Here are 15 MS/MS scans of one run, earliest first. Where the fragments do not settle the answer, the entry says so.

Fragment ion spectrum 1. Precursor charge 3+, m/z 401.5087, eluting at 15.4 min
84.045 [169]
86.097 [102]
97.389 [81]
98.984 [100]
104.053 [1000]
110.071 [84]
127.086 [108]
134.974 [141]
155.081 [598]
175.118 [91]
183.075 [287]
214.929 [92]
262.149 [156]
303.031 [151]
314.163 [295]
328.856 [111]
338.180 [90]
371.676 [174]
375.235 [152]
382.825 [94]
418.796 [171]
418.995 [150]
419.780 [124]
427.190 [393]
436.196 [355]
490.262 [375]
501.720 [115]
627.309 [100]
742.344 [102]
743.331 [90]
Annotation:
104.053 imm. M
427.190 y7-H2O 2+
490.262 y4
436.196 y7 2+
314.163 y5 2+
183.075 b2-H2O
371.676 y6 2+
84.045 imm. E-H2O
262.149 y2
375.235 y3
501.720 y8 2+
86.097 imm. L/I
742.344 y6
175.118 y1
110.071 imm. H
Peptide candidates:
#1 EAMEDHDLSR | 99%

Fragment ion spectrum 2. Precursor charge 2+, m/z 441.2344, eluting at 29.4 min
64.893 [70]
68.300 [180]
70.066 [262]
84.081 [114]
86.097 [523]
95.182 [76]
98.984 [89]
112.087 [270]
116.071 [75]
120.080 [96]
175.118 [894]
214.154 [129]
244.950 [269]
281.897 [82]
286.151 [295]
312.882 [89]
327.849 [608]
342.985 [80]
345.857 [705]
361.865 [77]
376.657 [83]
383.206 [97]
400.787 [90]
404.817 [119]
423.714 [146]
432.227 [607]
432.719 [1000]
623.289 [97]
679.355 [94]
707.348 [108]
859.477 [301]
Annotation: no ion series assigned
Peptide candidates: unassigned

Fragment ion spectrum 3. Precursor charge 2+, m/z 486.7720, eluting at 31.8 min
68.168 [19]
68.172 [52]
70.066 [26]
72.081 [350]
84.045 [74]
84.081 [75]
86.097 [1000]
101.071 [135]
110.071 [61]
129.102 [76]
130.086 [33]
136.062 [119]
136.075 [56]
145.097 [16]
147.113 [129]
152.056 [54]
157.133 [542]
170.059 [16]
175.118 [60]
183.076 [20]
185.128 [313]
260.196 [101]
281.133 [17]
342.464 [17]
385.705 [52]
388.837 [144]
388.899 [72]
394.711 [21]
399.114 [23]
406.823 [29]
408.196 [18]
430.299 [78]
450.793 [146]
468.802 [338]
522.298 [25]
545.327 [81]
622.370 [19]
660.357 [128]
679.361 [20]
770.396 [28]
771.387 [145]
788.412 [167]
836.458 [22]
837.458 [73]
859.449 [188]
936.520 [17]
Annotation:
86.097 imm. L/I
157.133 a2
185.128 b2
859.449 y9
788.412 y8
771.387 y8-NH3
147.113 y1
129.102 y1-H2O
84.081 imm. K-NH3
84.045 imm. E-H2O
385.705 y8-H2O 2+
130.086 y1-NH3
770.396 y8-H2O
70.066 imm. P
394.711 y8 2+
Peptide candidates:
#1 LASASPLGEK | 40%

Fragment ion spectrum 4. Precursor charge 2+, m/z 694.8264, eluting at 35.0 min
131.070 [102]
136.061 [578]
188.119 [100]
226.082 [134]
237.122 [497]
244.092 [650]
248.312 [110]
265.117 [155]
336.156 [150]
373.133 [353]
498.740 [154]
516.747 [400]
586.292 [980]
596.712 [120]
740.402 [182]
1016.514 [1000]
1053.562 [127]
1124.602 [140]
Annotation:
1016.514 y9
586.292 y5
244.092 b2
373.133 b3
226.082 b2-H2O
Peptide candidates:
#1 NEEPSFVPGQER | 90%

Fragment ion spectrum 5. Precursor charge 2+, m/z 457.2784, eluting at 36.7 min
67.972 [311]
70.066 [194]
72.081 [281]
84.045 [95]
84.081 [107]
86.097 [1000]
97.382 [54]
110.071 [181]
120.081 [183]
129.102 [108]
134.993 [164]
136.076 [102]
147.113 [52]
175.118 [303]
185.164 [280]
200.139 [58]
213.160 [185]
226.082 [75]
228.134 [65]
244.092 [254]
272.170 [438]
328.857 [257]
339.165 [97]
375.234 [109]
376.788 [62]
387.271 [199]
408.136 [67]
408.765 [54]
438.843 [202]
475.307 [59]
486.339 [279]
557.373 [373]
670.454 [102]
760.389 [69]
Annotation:
86.097 imm. L/I
557.373 y5
175.118 y1
72.081 imm. V
185.164 int. VI-CO
486.339 y4
244.092 b2
387.271 y3
213.160 int. VI
670.454 y6
339.165 b3-H2O
84.045 imm. E-H2O
226.082 b2-H2O
228.134 int. NI
200.139 int. NI-CO
Peptide candidates:
#1 ENIAVVIR | 99%

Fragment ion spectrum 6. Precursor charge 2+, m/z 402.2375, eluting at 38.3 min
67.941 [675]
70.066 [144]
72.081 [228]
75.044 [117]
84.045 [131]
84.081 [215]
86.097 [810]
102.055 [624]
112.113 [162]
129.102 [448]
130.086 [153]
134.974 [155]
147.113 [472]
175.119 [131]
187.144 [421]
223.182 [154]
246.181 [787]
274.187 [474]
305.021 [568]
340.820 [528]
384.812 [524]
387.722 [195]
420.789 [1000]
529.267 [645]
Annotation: no ion series assigned
Peptide candidates: no peptide assigned

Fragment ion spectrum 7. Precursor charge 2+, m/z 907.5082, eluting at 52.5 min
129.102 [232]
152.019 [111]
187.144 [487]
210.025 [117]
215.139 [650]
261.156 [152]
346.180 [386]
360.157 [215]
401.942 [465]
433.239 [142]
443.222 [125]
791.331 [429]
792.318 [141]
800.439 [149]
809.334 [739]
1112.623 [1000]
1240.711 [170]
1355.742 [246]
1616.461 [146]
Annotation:
1112.623 y10
215.139 b2
187.144 a2
346.180 b3
1355.742 y12
129.102 y1-H2O
360.157 int. MID
1240.711 y11
261.156 y2
800.439 y14 2+
433.239 y4
Peptide candidates:
#1 TIMIDKPVLQELTANK | 90%

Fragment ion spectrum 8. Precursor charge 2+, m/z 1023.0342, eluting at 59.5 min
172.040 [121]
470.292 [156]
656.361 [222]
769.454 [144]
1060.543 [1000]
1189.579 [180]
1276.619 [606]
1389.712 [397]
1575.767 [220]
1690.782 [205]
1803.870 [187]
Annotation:
1060.543 y8
1276.619 y10
1389.712 y11
656.361 b6
1575.767 y13
1690.782 y14
1803.870 y15
1189.579 y9
470.292 b4
769.454 b7
Peptide candidates:
#1 KLIDADLSEPYSIYVYR | 90%

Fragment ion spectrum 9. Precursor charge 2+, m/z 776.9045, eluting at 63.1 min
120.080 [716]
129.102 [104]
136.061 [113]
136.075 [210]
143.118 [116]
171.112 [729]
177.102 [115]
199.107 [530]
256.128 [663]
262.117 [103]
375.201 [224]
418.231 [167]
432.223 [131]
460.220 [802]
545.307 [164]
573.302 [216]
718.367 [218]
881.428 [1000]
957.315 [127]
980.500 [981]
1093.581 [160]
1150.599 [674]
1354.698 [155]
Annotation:
980.500 y7
460.220 b4
718.367 b6-H2O
573.302 b5
136.075 imm. Y
1093.581 y8
Peptide candidates:
#1 KMEALYQTAWRR | 60%

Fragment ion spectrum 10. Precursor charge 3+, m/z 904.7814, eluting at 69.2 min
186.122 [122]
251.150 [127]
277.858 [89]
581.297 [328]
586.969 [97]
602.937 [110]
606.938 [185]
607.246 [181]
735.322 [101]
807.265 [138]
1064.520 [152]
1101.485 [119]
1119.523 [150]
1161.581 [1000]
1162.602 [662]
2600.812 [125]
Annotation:
1161.581 y10
581.297 y10 2+
1064.520 y9
1119.523 b9
251.150 b2
1101.485 b9-H2O
Peptide candidates:
#1 LHIYDFDNTLFATPGPTEQLYTR | 60%

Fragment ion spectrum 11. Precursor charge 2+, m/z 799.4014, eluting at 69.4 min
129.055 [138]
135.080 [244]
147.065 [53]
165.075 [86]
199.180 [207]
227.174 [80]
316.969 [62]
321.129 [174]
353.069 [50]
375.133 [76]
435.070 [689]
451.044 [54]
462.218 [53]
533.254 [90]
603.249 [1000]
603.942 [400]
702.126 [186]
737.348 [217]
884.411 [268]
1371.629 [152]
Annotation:
884.411 y8
737.348 y7
199.180 a2
1371.629 y12
533.254 y5
227.174 b2
375.133 int. MEN
462.218 y4
Peptide candidates:
#1 IIMENIFGFAGEEK | 90%

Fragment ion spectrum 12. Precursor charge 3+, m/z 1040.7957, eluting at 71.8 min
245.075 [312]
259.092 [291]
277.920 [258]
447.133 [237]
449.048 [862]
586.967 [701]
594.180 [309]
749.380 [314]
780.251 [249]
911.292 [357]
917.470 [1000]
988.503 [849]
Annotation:
917.470 b9
988.503 b10
911.292 y8
749.380 b7
245.075 int. DE
259.092 y2-H2O
780.251 y7
447.133 int. ESDD
Peptide candidates:
#1 APPPKEEPAAPTSTATNMFSALMGESDDEE | 60%

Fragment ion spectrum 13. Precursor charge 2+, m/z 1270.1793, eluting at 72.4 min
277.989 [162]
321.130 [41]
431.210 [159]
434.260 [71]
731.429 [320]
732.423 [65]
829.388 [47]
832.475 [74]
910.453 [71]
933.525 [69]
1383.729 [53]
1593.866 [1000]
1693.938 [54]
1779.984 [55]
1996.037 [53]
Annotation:
1593.866 y15
731.429 y7
431.210 b4
832.475 y8
434.260 y4
933.525 y9
1779.984 y17
1996.037 y19
1383.729 y13
829.388 b8-H2O
Peptide candidates:
#1 TTIDIDTSVPIISSYTTPTVSLSK | 90%

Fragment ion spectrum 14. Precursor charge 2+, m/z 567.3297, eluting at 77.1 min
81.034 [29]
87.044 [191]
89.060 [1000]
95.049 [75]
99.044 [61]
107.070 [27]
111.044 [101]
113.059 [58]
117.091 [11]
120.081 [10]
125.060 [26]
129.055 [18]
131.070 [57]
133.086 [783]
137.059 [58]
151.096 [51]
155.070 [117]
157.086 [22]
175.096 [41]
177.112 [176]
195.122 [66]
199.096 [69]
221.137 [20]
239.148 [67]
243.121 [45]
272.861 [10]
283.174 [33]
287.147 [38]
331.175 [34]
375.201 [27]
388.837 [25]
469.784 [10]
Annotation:
120.081 imm. F
Peptide candidates:
#1 ASLFAQGKRR | 60%

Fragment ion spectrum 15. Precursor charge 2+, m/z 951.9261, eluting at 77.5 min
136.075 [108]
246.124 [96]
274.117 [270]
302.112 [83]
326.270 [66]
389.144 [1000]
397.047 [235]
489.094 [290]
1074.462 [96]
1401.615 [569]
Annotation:
389.144 b3
1401.615 y12
274.117 b2
136.075 imm. Y
1074.462 y9
246.124 a2
302.112 int. WD
Peptide candidates:
#1 SWDIPMVSDVMMSYNK | 90%

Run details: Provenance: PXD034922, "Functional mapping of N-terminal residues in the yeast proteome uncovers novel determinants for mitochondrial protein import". The sample under study is from Saccharomyces cerevisiae. IgG affinity purification of protein A-tagged NAT subunits with ribosomes; overnight trypsin digestion; nanoLC C18 50 cm column, 98 min gradient; Q Exactive Plus, positive mode, Top20 data-dependent HCD. Conditions of this sample: strain: BY4741; material: cells; genotype: MAK3-protein A tagged; treatment: bait Mak3p (NatC); extract: IgG affinity purification of translating ribosomes (sel-TRAP). The proteins underwent trypsin digestion. The data were collected using HCD fragmentation.